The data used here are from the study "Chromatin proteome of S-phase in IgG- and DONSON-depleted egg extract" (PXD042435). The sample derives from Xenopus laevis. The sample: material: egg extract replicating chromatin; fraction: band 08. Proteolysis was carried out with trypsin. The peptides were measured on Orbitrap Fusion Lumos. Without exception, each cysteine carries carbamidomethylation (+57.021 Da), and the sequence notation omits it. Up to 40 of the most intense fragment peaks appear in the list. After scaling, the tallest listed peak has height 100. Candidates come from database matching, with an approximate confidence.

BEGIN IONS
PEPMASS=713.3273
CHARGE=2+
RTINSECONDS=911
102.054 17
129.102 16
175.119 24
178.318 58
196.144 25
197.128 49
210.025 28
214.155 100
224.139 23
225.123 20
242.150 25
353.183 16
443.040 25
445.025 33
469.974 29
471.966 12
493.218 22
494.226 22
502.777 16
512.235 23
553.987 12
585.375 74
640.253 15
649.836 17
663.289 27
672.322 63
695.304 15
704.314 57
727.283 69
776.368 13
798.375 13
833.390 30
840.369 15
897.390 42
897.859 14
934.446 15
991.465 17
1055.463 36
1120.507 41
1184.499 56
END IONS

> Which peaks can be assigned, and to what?
immonium E	102.054
y1	175.119
a2	214.155
b2-H2O	224.139
b2-NH3	225.123
b2	242.150
b3-H2O	353.183
y4	493.218
b5-NH3	512.235
y5	640.253
y6-CH4SO	663.289
prec-H2O²⁺	704.314
y6	727.283
y7-CH4SO	776.368
y8-CH4SO	833.390
y7	840.369
y8	897.390
y9-CH4SO	934.446
y10-CH4SO	991.465
y10	1055.463
y11-CH4SO	1120.507
y11	1184.499

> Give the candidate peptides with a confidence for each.
- QIEGTGISM[+15.9949]SACR [99%]

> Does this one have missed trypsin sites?
No.

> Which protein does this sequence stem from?
Cyclin-dependent kinase 8 (cdk8, Q66KH9), residues 53 to 65 (other genes whose proteins hold it: 9).

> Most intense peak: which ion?
Peak at m/z 214.155, assigned a2: the first 2 residues (QI), charge 1+, minus CO.

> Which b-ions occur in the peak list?
b2.